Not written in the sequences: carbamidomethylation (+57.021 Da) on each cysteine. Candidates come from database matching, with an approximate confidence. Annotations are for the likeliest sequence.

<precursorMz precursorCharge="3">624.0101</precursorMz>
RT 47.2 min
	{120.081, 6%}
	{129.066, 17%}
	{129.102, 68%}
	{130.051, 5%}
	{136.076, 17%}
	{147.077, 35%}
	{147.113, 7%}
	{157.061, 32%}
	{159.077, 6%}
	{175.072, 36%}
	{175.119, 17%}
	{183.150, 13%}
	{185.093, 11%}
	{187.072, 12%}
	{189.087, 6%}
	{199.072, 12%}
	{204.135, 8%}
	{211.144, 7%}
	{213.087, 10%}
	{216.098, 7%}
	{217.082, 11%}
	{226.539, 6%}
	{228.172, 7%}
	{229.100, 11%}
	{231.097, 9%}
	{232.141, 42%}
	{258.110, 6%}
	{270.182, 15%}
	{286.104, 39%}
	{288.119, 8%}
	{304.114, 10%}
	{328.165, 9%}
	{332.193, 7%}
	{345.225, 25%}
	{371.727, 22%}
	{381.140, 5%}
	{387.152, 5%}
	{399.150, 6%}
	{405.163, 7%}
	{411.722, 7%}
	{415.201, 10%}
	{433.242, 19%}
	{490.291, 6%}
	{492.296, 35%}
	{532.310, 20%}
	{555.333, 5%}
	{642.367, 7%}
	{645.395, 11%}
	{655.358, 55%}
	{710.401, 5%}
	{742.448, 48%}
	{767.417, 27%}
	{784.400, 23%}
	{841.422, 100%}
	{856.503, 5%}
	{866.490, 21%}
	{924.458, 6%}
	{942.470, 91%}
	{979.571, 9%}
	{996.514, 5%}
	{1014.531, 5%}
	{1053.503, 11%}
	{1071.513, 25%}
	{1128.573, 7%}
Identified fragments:
- y1 +K, 147.113
- y2 +G, 204.135
- y3 +Q, 332.193
- y4 +T, 433.242
- y5 +V, 532.310
- y6 +L, 645.395
- y7 +P, 742.448
- y7++, 371.727
- b2 +KV, 228.172
- b5 +PMV, 555.333
- b6 +S, 642.367
- b10, 1014.531
- b11 +N, 1128.573
- y1-H2O, 129.102
- b2-NH3, 211.144
- b10-H2O, 996.514
Best match: KVPMVSPSSTNPLVTQGK, 99%
Molecular formula: C81H140N22O26S
Monoisotopic mass: 1869.0030 Da
Share of listed intensity explained: 22%
Backbone bonds with an ion: 11 of 17
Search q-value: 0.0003
Protein: Amino acid/amide ABC transporter substrate-binding protein, HAAT family (Ferpe_1498, H9UDH4)
Neutral mass: 1869.008 Da
Order not fixed by the main ion series: K1-V2, P3-V5, P7-T10
Likely co-fragmented peptide: SSETGEYFIGR/2 at m/z 623.29, with b2 175.072, y1 175.119, y2 232.141, b3 304.114, y3 345.225, b4 405.163, y4 492.296, y5 655.358, y6 784.400, y7 841.422, y8 942.470, y9 1071.513

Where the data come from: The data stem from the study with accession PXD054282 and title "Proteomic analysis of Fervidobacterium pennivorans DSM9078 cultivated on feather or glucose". The specimen is from Fervidobacterium pennivorans DSM 9078. Sample details: strain: DSM 9078; genome: CP003260. The proteins underwent trypsin digestion. Instrument | Orbitrap Exploris 480.